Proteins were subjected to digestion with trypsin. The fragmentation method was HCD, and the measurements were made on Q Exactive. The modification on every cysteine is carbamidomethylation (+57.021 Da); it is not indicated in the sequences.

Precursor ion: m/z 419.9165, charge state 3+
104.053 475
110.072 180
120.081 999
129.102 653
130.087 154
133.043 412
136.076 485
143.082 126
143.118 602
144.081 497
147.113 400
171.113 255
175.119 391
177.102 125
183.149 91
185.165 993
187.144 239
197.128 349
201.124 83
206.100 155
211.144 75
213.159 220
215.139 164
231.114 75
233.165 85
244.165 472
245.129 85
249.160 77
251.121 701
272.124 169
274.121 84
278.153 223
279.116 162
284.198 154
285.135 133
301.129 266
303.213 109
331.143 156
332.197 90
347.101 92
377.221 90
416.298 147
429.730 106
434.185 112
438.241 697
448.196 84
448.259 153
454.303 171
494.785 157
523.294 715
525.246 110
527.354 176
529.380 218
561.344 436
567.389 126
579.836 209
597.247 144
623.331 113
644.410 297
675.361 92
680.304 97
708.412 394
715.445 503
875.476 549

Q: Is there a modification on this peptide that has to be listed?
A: No modifications to list.

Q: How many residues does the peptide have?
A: Peptide length = 11 residues.

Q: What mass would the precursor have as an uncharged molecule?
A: From (m/z − 1.00728) × 3 we get 1256.728 Da.

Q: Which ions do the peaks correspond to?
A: {"175.119": "y1", "303.213": "y2", "416.298": "y3", "529.380": "y4", "644.410": "y5", "715.445": "y6", "875.476": "y7", "438.241": "y7++", "494.785": "y8++", "523.294": "y9++", "579.836": "y10++", "213.159": "b2", "429.730": "y7-NH3++", "185.165": "a2", "284.198": "internal LGL", "331.143": "internal GLC", "347.101": "internal CAD", "133.043": "C(cam) immonium"}

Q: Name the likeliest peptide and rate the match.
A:
1. VLGLCADILKR	99%
Probable co-eluting peptide: MFLAVMK/2 at m/z 420.23, with y1 147.113, y2 278.153, b2 279.116, y3 377.221, y4 448.259, y5 561.344, y6 708.412